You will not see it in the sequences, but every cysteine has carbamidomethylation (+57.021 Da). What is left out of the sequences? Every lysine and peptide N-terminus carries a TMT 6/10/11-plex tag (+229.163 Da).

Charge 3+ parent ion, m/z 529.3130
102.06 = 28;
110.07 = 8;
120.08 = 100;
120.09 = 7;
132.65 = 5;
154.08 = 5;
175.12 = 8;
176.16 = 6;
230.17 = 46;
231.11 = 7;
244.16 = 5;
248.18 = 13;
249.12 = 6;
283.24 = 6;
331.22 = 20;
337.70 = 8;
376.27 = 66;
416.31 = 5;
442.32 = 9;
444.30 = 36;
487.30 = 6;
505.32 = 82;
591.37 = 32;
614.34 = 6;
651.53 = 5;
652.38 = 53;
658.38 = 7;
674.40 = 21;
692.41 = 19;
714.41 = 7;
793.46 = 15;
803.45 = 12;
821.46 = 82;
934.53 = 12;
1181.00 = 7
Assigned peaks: 376.27 [y1], 505.32 [y2], 652.38 [y3], 331.22 [b1], 444.30 [b2], 591.37 [b3], 692.41 [b4], 821.46 [b5], 934.53 [b6], 487.30 [y2-H2O], 244.16 [y2-H2O++], 674.40 [b4-H2O], 803.45 [b5-H2O], 416.31 [a2], 793.46 [p++], 231.11 [internal FT-H2O], 249.12 [internal FT], 102.06 [imm. E], 120.08 [imm. F], 230.17 [whole tag]
Assignment: TIFTELFEK
Est. probability: 0.99
Calculated mass: 1584.9169 Da
Mass error: +0.2 ppm
Matched intensity: 86%
Bonds covered: 8 of 8
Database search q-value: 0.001
From protein: Casein kinase I isoform gamma-1 (CSNK1G1, Q5ZJS0)
Position in protein: 308-316
Measured neutral mass: 1584.917 Da

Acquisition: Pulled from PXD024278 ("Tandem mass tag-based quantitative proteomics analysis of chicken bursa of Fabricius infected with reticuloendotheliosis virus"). Taxon: Gallus gallus. The peptides result from digestion with trypsin. Fragmentation: HCD; instrument: Q Exactive Plus.